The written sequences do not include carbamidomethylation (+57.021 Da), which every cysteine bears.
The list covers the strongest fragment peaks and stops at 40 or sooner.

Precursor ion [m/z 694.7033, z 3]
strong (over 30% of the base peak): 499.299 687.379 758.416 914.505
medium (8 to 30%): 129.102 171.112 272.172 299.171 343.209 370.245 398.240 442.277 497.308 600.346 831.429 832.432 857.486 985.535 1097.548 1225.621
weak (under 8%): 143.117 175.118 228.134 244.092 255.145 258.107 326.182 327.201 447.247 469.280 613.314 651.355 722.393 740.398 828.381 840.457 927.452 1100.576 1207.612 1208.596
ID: VAAGVVANGTAADAGVASTGVAPR [almost certain]
Chemical formula: C87H148N28O31; Backbone bonds with an ion: 17 of 23; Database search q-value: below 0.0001; Protein: Chromatin target of PRMT1 protein C-terminal domain-containing protein (TGME49_297430, A0A125YLE7); Measured neutral mass: 2081.088 Da
Peak assignments: a2 (143.117); b2 (171.112); y1 (175.118); internal-AGV (228.134); internal-DAG (244.092); y2-NH3 (255.145); internal-AAD (258.107); y2 (272.172); b4 (299.171); y3-NH3 (326.182); internal-AGVV (327.201); y3 (343.209); a5 (370.245); b5 (398.240); y4 (442.277); b6 (497.308); y5 (499.299); y6 (600.346); y14-NH3²⁺ (613.314); y7 (687.379); y8-H2O (740.398); y8 (758.416); b10 (840.457); y9 (857.486); y10 (914.505); y11 (985.535); y12 (1100.576); b15-H2O (1207.612); b15-NH3 (1208.596); b15 (1225.621)

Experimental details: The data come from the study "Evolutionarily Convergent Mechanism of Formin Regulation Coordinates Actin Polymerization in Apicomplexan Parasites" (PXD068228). This one is from Toxoplasma gondii ME49. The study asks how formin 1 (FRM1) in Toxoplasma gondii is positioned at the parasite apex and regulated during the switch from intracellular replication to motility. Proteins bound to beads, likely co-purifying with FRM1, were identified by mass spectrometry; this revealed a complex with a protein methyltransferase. Sample details: strain: ME49; extract: in-gel tryptic digest. The peptides come from proteins digested with trypsin. Data acquired on Orbitrap Eclipse.